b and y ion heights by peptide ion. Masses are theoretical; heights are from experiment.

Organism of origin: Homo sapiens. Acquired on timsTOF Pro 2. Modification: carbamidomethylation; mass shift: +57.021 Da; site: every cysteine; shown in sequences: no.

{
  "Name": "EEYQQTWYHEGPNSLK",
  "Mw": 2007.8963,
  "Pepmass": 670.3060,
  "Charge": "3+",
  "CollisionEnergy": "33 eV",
  "mz_array": [875.913, 730.352, 259.092, 522.759, 744.389, 260.197, 794.381, 441.227, 347.229, 633.265, 615.799, 461.272, 881.448, 550.214, 615.346, 831.845, 666.323, 558.325, 422.156, 1331.638, 1044.511, 1230.590, 1459.696, 779.321],
  "intensity_array": [100, 84, 64, 44, 39, 39, 34, 33, 31, 31, 31, 30, 30, 28, 27, 25, 21, 20, 20, 20, 17, 16, 12, 12],
  "ann": ["y14++", "y12++", "b2", "y9++", "y7", "y2", "y13++", "y8++", "y3", "b9++", "y10++", "y4", "y8", "b4", "y6", "b13++", "y11++", "y5", "b3", "y11", "y9", "y10", "y12", "b6"]
}

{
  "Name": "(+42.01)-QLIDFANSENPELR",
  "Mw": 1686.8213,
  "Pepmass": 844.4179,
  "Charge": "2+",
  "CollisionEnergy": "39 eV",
  "mz_array": [844.416, 659.340, 844.420, 288.203, 512.271, 1029.496],
  "intensity_array": [100, 71, 68, 59, 49, 47],
  "ann": ["y7", "b5", "b7", "y2", "b4", "y9"]
}

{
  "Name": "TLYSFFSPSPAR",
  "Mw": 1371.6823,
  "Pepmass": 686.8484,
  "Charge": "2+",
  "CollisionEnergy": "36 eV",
  "mz_array": [527.294, 1158.558, 761.394, 995.495, 614.326, 759.371, 908.462, 1271.642],
  "intensity_array": [100, 64, 52, 37, 36, 32, 22, 16],
  "ann": ["y5", "y10", "y7", "y9", "y6", "b6", "y8", "y11"]
}

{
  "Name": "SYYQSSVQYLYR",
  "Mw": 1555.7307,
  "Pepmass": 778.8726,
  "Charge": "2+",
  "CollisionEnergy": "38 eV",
  "mz_array": [742.388, 928.489, 414.166, 629.257, 1015.521, 614.330, 542.225, 1143.579, 338.182, 841.457, 451.266, 943.416, 815.357, 1306.643, 251.103],
  "intensity_array": [100, 82, 63, 46, 43, 42, 34, 33, 28, 28, 26, 16, 13, 12, 5],
  "ann": ["y5", "y7", "b3", "b5", "y8", "y4", "b4", "y9", "y2", "y6", "y3", "b8", "b7", "y10", "b2"]
}

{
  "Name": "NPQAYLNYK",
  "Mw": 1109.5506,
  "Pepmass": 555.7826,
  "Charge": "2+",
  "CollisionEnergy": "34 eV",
  "mz_array": [899.462, 424.219, 700.366, 574.262, 687.346, 537.303, 310.176, 771.404],
  "intensity_array": [100, 65, 55, 48, 45, 42, 35, 22],
  "ann": ["y7", "y3", "y5", "b5", "b6", "y4", "y2", "y6"]
}